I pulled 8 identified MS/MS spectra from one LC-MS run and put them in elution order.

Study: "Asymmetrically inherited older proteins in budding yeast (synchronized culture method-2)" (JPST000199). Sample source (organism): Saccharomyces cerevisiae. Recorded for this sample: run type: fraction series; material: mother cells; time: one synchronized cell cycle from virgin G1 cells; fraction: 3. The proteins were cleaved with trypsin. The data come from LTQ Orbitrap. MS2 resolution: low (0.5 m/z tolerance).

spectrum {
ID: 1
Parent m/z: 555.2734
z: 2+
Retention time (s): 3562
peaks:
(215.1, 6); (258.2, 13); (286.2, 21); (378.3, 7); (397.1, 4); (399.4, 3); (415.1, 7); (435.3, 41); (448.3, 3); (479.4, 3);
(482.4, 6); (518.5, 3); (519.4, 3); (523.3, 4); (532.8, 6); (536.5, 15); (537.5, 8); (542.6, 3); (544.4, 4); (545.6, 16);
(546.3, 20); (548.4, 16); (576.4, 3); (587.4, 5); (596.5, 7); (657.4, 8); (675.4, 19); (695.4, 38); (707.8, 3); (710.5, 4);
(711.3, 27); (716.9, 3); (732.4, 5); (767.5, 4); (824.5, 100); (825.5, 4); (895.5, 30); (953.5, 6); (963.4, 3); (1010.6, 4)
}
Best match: VDAEFIGC(cam)AK
Est. probability: 0.90
Competing matches: nothing close
Molecular formula: C48H76N12O16S; Calculated mass: 1108.5223 Da
Fragment ions:
b2: 215.1
a3: 258.2
b3: 286.2
y3: 378.3
b4: 415.1
y4: 435.3
y8 2+: 448.3
b5-H2O: 544.4
p-H2O 2+: 546.3
y5: 548.4
b6-H2O: 657.4
b6: 675.4
y6: 695.4
b7: 732.4
y7: 824.5
y7 M+1: 825.5
y8: 895.5
b9: 963.4
y9: 1010.6

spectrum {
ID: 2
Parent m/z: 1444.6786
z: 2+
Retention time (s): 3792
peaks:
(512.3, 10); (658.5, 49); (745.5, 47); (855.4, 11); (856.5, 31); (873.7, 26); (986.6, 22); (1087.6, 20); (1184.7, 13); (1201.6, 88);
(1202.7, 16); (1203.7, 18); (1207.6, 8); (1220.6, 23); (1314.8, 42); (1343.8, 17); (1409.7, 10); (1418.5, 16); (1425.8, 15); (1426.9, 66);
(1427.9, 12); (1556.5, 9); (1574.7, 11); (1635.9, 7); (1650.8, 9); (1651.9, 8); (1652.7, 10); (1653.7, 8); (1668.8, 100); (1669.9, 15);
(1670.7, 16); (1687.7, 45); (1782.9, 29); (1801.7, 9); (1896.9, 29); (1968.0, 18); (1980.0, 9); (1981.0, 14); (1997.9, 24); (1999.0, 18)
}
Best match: TTSNANSSGTANNPQEINTIQSPGIEDK
Est. probability: 0.90
Competing matches: nothing close
Molecular formula: C116H190N36O50; Calculated mass: 2887.3432 Da
Fragment ions:
y6: 658.5
y7: 745.5
y8-NH3: 856.5
y8: 873.7
y9: 986.6
y10: 1087.6
y11-NH3: 1184.7
y11: 1201.6
y11 M+1: 1202.7
y23 2+: 1207.6
b13: 1220.6
y12: 1314.8
y26 2+: 1343.8
y13-H2O: 1425.8
b16: 1574.7
y15-H2O: 1650.8
y15-H2O M+1: 1651.9
y15: 1668.8
y15 M+1: 1669.9
b17: 1687.7
y16: 1782.9
b18: 1801.7
y17: 1896.9
y18: 1968.0
b20-H2O: 1997.9

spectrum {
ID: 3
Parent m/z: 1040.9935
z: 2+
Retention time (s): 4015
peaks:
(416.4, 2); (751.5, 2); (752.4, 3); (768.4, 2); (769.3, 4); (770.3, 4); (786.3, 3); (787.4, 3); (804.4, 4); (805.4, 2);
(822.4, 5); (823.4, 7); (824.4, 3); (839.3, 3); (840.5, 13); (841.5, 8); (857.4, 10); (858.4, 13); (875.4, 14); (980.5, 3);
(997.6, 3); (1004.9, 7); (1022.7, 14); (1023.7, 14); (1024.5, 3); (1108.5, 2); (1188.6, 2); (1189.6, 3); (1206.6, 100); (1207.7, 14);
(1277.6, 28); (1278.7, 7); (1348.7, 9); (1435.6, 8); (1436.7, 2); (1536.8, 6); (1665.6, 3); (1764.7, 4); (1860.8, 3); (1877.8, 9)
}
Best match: SNNNDTSAAPENSSYIVIGK
Est. probability: 0.99
Competing matches: nothing close
Molecular formula: C86H137N25O35; Calculated mass: 2079.9709 Da
Fragment ions:
y4: 416.4
y15 2+: 769.3
b8-H2O: 786.3
b8-NH3: 787.4
b8: 804.4
b8 M+1: 805.4
b9-H2O: 857.4
b9-NH3: 858.4
b9: 875.4
y9: 980.5
y19 2+: 997.6
y11-H2O: 1188.6
y11-NH3: 1189.6
y11: 1206.6
y11 M+1: 1207.7
y12: 1277.6
y12 M+1: 1278.7
y13: 1348.7
y14: 1435.6
y14 M+1: 1436.7
y15: 1536.8
b16: 1665.6
b17: 1764.7
b18-NH3: 1860.8
b18: 1877.8

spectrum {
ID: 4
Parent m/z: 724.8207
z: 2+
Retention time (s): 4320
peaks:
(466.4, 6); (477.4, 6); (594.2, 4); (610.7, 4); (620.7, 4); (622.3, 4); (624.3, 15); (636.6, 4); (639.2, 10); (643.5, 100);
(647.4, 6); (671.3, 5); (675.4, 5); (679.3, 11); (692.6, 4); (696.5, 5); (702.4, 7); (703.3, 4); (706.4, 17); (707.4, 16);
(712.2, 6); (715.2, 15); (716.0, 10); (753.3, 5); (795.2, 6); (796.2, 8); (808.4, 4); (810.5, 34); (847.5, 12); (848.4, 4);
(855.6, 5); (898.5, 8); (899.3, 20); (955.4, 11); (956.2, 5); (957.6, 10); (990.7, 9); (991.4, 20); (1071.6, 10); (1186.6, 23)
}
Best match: VYDNFGEFENSK
Est. probability: 0.99
Competing matches: nothing close
Molecular formula: C65H89N15O23; Calculated mass: 1447.6256 Da
Fragment ions:
y4: 477.4
b5-NH3: 622.3
y5: 624.3
y11 2+: 675.4
b6-NH3: 679.3
b6: 696.5
y6: 753.3
b7-NH3: 808.4
y7: 810.5
b8-NH3: 955.4
y8: 957.6
y9: 1071.6
y10: 1186.6

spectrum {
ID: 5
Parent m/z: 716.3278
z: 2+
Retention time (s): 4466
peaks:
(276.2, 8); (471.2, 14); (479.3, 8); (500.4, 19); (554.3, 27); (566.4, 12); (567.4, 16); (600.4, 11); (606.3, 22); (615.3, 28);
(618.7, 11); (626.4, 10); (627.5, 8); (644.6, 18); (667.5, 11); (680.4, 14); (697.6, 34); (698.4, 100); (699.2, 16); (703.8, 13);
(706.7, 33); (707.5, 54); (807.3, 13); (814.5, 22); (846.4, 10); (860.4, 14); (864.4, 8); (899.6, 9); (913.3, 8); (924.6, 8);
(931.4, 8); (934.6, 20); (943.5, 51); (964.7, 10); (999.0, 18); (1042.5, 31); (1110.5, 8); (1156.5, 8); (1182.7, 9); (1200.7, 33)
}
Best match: C(cam)AGTVEFIYDEK
Est. probability: 0.99
Competing matches: nothing close
Molecular formula: C63H94N14O22S; Calculated mass: 1430.6388 Da
Fragment ions:
y2: 276.2
b5-H2O: 471.2
y4: 554.3
y5: 667.5
p-H2O 2+: 707.5
y6: 814.5
y7: 943.5
y8: 1042.5
b10: 1156.5
y10-H2O: 1182.7
y10: 1200.7

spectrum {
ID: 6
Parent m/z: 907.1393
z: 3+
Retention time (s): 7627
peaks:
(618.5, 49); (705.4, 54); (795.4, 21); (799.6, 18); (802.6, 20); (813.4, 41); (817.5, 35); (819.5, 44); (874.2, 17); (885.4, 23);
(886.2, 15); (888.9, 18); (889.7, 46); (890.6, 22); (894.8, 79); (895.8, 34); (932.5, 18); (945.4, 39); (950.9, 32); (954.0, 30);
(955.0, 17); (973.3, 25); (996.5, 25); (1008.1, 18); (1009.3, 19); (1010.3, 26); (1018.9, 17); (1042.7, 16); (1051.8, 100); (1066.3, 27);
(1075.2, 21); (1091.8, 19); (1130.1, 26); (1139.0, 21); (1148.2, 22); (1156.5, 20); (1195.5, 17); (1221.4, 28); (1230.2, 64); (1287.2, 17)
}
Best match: LTVEGAIEC(cam)PLESFQLLNSPLFNK
Est. probability: 0.90
Competing matches: nothing close
Molecular formula: C123H195N29O38S; Calculated mass: 2718.3939 Da
Fragment ions:
y5: 618.5
y6: 705.4
b8-H2O: 795.4
b8: 813.4
y7: 819.5
y15 2+: 874.2
b16-H2O 2+: 885.4
b16 2+: 894.8
y8: 932.5
b17 2+: 950.9
y16 2+: 954.0
b9: 973.3
b18 2+: 1008.1
y17 2+: 1018.9
b19-H2O 2+ or a10: 1042.7
b19 2+: 1051.8
y18 2+: 1075.2
y20 2+: 1139.0
b21 2+ or y10-NH3: 1156.5
b22 2+: 1230.2
b23 2+: 1287.2

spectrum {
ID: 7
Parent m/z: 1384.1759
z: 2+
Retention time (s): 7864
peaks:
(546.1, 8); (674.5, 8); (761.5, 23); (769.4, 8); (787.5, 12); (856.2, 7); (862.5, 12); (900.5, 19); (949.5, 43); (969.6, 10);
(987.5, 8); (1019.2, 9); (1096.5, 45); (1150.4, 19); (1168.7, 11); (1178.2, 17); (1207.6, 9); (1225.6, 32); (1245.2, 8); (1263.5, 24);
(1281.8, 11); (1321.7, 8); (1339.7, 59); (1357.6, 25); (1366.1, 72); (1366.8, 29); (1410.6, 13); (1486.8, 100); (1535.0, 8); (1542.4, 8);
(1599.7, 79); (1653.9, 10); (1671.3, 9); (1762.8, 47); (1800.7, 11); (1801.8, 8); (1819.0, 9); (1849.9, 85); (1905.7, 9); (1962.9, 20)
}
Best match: IEGIFSGTLSYIFNEFSTSQANDVK
Est. probability: 0.99
Competing matches: nothing close
Molecular formula: C125H187N29O42; Calculated mass: 2766.3388 Da
Fragment ions:
y6: 674.5
y7: 761.5
b8-H2O: 787.5
y8: 862.5
b9-H2O: 900.5
y9: 949.5
b10-H2O: 987.5
y10: 1096.5
b11: 1168.7
y21 2+: 1178.2
y11-H2O: 1207.6
y11: 1225.6
y23 2+: 1263.5
b12: 1281.8
y12-H2O: 1321.7
y12: 1339.7
y13: 1486.8
y14: 1599.7
b15-H2O: 1653.9
y15: 1762.8
b16: 1819.0
y16: 1849.9
y17: 1962.9

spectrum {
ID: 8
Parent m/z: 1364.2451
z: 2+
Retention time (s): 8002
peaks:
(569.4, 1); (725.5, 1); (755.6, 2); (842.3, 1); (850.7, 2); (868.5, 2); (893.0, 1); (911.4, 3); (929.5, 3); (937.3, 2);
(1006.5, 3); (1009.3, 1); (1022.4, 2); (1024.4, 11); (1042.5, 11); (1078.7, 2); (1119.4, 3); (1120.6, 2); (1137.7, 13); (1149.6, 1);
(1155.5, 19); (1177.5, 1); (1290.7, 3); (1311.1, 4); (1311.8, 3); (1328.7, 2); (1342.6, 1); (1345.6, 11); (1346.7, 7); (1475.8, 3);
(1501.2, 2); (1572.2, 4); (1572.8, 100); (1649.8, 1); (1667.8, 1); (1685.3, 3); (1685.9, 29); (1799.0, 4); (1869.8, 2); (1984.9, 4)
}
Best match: ITQISSIDAIIPGQIVDLLC(cam)ESITK
Est. probability: 0.90
Competing matches: nothing close
Molecular formula: C120H207N29O40S; Calculated mass: 2726.4776 Da
Fragment ions:
b9-H2O: 911.4
b9: 929.5
b10-H2O: 1024.4
b10: 1042.5
b11-H2O: 1137.7
b11: 1155.5
y11: 1290.7
y13: 1475.8
y14: 1572.8
y15: 1685.9
y16: 1799.0
y18: 1984.9